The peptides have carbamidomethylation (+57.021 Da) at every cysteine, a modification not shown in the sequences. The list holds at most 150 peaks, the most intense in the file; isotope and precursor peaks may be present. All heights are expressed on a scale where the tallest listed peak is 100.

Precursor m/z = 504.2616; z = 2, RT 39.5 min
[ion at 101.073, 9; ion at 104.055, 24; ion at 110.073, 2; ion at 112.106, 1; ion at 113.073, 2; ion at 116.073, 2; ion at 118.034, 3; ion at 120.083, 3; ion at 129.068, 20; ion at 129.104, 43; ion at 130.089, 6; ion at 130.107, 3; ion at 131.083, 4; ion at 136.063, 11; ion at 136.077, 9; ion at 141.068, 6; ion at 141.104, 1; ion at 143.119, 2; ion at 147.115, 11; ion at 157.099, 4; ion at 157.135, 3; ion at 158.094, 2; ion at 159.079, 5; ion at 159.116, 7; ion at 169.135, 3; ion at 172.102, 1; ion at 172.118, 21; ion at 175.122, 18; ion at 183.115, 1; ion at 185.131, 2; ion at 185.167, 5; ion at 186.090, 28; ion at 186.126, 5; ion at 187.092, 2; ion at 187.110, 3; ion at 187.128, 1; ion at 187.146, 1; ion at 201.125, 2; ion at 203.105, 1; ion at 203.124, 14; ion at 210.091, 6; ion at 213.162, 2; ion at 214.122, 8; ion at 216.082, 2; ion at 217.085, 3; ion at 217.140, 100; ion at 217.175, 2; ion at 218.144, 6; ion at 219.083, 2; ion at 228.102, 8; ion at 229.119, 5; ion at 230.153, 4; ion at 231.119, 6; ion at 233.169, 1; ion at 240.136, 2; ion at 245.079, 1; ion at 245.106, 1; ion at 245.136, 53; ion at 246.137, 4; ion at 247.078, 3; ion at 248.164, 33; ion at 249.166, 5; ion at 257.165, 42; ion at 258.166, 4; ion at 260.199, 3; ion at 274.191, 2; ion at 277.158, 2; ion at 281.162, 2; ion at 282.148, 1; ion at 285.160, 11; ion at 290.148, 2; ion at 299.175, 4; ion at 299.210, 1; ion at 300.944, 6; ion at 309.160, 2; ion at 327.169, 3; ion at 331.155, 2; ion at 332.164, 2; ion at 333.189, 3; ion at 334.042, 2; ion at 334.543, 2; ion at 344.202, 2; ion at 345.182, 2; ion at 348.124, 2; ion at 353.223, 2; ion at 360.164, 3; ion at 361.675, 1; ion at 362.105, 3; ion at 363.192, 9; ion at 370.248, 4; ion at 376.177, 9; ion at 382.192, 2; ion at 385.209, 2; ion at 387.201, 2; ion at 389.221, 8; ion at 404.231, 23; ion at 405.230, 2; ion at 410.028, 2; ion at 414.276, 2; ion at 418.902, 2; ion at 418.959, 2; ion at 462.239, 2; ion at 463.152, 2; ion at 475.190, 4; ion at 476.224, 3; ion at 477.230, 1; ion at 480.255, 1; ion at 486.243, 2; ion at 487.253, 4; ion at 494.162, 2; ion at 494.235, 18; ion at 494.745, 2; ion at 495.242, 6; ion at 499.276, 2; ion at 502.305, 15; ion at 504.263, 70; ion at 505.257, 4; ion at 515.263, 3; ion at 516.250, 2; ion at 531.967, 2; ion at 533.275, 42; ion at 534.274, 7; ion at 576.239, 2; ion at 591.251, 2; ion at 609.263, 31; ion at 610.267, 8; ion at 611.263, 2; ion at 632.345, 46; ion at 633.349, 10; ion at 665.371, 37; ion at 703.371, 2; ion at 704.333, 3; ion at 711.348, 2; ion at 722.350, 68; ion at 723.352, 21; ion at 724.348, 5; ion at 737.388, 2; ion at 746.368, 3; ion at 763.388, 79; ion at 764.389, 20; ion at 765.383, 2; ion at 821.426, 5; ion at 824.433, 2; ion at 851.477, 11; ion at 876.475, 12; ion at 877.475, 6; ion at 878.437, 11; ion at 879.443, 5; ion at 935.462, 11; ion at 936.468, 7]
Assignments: y1 175.122, y4 404.231, y5 533.275, y6 632.345, y7 763.388, y8 876.475, b2 245.136, b3 376.177, y1-17 158.094, y4-17 387.201, y5-18 515.263, y5-17 516.250, y7-17 746.368, a2 217.140, prec(2+) 504.263, LMV internal 344.202, MVE internal 360.164, imm. M 104.055, a2 M+1 218.144, b2 M+1 246.137, y4 M+1 405.230, y5 M+1 534.274, y6 M+1 633.349, y7 M+1 764.389, y8 M+1 877.475
Proposed peptide: MLMVEGTAR
ID confidence: 0.98
Other candidates: none in contention
Modified residues: none
Elemental formula: C41H74N12O13S2
Monoisotopic mass: 1006.4940 Da
Matched intensity: 41%
Bonds covered: 6 of 8
Neutral mass: 1006.509 Da
Peptide ends: one end was not made by the enzyme
Order taken from the database: G6-A8
Likely interfering peptide: AGGVLDMDTK, charge 2, m/z 503.75; its peaks: b2 129.068, y1 147.115, b3 186.090, y2 248.164, b4 285.160, y3 363.192, y4 494.235, y5 609.263, y6 722.350, y8 878.437, y9 935.462

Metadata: Five meat-spoiling bacteria (Brochothrix thermosphacta and four lactic acid bacteria of the genera Carnobacterium and Leuconostoc) were grown in a meat simulation medium under constant aeration with air, 100% N2, 30% CO2/70% O2 or 30% CO2/70% N2. The study asks how oxygen and carbon dioxide reshape each species' proteome, using label-free quantitative proteomics of exponential-phase cells from triplicate cultures. Experimental condition: material: bacterial cells; medium: meat simulation medium; time: exponential growth phase. Protease for the digest: trypsin. Note that the data were acquired on Q Exactive HF-X with HCD fragmentation.